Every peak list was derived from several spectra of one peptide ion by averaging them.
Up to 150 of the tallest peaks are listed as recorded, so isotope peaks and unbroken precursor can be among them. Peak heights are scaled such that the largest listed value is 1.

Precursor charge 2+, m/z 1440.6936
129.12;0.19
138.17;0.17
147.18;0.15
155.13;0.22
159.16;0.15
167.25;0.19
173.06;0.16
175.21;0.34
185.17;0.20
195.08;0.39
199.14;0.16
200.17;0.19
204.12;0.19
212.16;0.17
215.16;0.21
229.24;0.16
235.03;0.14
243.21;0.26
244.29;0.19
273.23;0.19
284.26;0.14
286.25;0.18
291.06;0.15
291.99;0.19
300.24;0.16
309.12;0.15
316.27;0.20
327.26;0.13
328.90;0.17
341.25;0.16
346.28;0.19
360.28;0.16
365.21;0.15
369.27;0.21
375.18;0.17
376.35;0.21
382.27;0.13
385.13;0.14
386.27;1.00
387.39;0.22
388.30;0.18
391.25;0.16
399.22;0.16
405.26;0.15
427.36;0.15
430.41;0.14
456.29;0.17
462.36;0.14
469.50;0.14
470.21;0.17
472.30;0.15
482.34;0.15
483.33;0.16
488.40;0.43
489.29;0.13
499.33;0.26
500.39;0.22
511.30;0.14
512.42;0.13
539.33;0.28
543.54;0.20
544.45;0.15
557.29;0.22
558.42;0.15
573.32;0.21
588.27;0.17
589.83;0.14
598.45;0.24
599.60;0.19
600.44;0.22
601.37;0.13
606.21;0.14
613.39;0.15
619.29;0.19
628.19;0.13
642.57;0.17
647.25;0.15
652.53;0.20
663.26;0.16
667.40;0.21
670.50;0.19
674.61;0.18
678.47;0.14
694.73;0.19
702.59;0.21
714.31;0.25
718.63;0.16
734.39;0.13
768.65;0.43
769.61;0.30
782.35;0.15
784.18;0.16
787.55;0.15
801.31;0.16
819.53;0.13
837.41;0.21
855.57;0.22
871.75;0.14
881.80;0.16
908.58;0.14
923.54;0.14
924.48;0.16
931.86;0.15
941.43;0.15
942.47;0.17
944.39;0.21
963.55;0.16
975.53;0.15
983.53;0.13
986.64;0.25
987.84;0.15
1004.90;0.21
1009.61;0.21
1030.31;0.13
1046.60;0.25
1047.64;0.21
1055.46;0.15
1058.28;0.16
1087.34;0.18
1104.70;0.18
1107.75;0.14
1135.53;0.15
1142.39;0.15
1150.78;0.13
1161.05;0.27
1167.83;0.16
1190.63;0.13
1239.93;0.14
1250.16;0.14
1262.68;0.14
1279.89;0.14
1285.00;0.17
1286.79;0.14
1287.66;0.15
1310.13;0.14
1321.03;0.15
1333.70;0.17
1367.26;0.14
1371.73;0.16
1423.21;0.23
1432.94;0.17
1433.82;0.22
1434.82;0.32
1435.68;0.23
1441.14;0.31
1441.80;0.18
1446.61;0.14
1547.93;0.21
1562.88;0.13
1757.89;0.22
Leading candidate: GHNFTLNASFDEITASEYDGLVIPGGR
Confidence: confident, 99%
Modifications: none | Elemental formula: C127H190N34O43 | Calculated mass: 2879.3726 Da | Cleavages seen: 16 of 26
Fragment annotation:
- a2, 167.25
- y1, 175.21
- b2, 195.08
- y2-17, 215.16
- b3, 309.12
- y4-17, 369.27
- y4, 386.27
- y4 M+1, 387.39
- b4, 456.29
- y5-17, 482.34
- y5, 499.33
- b5-18, 539.33
- b5, 557.29
- y6, 598.45
- b6, 670.50
- y8, 768.65
- b8-18, 837.41
- b8, 855.57
- b9-18, 924.48
- b9, 942.47
- y10, 1046.60
- y12, 1262.68
- y24^2+, 1286.79
- y13 or b12, 1333.70
- y14, 1434.82
- y14 M+1, 1435.68
- y15, 1547.93

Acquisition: The sample is from Zea mays. Peptide fragmentation: HCD. Expect fragment mass errors of up to 0.5 m/z.